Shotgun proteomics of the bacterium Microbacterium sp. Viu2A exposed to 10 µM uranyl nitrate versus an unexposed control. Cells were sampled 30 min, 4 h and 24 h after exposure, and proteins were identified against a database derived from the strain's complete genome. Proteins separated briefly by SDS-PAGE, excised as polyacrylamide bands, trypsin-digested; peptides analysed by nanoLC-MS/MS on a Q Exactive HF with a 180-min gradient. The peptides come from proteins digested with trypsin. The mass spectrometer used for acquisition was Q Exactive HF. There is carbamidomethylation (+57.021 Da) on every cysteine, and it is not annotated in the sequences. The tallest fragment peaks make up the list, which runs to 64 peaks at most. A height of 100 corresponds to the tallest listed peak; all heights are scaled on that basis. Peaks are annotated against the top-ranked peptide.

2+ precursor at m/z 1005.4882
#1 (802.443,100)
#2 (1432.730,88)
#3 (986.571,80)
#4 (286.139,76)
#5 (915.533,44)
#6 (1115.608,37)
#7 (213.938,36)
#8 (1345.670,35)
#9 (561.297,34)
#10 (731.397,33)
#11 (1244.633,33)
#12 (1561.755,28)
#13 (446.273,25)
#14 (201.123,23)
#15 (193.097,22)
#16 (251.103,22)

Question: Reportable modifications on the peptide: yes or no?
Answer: No.

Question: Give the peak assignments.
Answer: 446.273 = y_4 | 561.297 = y_5 +D | 731.397 = y_7 +AV | 802.443 = y_8 +A | 915.533 = y_9 +L | 986.571 = y_10 +A | 1115.608 = y_11 +E | 1244.633 = y_12 +E | 1345.670 = y_13 +T | 1432.730 = y_14 +S | 1561.755 = y_15 +E | 286.139 = b_3 +DLG | 201.123 = a_2

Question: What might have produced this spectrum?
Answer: DLGYESTEEALAAVDATVR
Estimated probability: 0.99

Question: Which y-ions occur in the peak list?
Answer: y4, y5, y7, y8, y9, y10, y11, y12, y13, y14 and y15.

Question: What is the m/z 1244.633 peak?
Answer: m/z 1244.633 = y_12; the last 12 residues (EEALAAVDATVR), charge 1+.